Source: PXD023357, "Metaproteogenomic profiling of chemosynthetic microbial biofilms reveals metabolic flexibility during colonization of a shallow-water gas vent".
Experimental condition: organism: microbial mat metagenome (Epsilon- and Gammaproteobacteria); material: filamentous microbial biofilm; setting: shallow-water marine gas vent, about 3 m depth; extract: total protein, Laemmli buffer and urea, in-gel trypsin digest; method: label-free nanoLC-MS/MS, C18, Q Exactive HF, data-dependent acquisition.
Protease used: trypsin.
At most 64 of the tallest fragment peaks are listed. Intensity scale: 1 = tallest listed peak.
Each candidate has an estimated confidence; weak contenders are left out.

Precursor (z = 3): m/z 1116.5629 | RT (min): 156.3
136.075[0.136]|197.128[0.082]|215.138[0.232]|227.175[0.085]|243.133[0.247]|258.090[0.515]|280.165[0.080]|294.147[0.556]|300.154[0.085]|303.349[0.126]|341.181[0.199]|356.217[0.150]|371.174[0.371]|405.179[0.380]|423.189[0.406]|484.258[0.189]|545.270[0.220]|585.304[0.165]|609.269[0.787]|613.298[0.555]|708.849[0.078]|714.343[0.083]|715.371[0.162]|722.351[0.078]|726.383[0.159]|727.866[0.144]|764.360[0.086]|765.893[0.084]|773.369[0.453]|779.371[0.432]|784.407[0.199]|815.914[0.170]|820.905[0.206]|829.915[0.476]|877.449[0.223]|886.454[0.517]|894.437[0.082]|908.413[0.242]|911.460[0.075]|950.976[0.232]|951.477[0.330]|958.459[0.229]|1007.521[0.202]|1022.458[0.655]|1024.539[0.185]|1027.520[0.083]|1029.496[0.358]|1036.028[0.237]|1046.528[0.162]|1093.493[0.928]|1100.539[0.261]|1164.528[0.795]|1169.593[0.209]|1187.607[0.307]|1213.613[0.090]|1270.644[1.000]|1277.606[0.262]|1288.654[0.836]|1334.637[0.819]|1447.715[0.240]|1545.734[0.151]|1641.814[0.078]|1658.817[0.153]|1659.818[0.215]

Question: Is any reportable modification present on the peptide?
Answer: Yes, it has carbamidomethylation on C13 and oxidation on M28.

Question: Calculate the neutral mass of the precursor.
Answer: The expression (m/z − 1.00728) × 3 evaluates to 3346.667 Da.

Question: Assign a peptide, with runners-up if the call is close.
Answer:
1. ELGPTYIHLYTPC(cam)ILEIGLAANEGLWEM(ox)K (confidence 99%)

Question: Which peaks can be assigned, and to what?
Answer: 294.15 = y(2); 423.19 = y(3); 609.27 = y(4); 722.35 = y(5); 779.37 = y(6); 908.41 = y(7); 1022.46 = y(8); 1093.49 = y(9); 1164.53 = y(10); 1277.61 = y(11); 1334.64 = y(12); 1447.72 = y(13); 243.13 = b(2); 300.15 = b(3); 911.46 = b(8); 1024.54 = b(9); 1187.61 = b(10); 1288.65 = b(11); 1545.73 = b(13); 773.37 = b(13)(2+); 1658.82 = b(14); 829.92 = b(14)(2+); 886.45 = b(15)(2+); 950.98 = b(16)(2+); 1007.52 = b(17)(2+); 1036.03 = b(18)(2+); 405.18 = y(3)-18; 545.27 = y(4)-64; 715.37 = y(6)-64; 958.46 = y(8)-64; 1029.50 = y(9)-64; 1100.54 = y(10)-64; 1213.61 = y(11)-64; 1169.59 = b(10)-18; 585.30 = b(10)-18(2+); 1270.64 = b(11)-18; 764.36 = b(13)-18(2+); 820.91 = b(14)-18(2+); 877.45 = b(15)-18(2+); 215.14 = a(2); 227.18 = IL internal; 258.09 = PC(cam) internal; 356.22 = ILE internal; 371.17 = PC(cam)I internal; 484.26 = PC(cam)IL internal; 613.30 = PC(cam)ILE internal; 726.38 = PC(cam)ILEI internal; 136.08 = imm Y; 951.48 = b(16)(2+)+i; 1659.82 = b(14)+i

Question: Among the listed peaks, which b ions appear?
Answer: b2, b3, b8, b9, b10, b11, b13, b14, b15, b16, b17 and b18.

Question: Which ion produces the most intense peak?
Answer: That's b(11)-18 at m/z 1270.644, in other words the first 11 residues (ELGPTYIHLYT), charge 1+ after loss of water.

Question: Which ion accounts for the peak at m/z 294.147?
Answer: The m/z 294.147 peak is y(2), meaning the last 2 residues (MK), charge 1+.

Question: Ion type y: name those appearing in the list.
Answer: y2, y3, y4, y5, y6, y7, y8, y9, y10, y11, y12 and y13.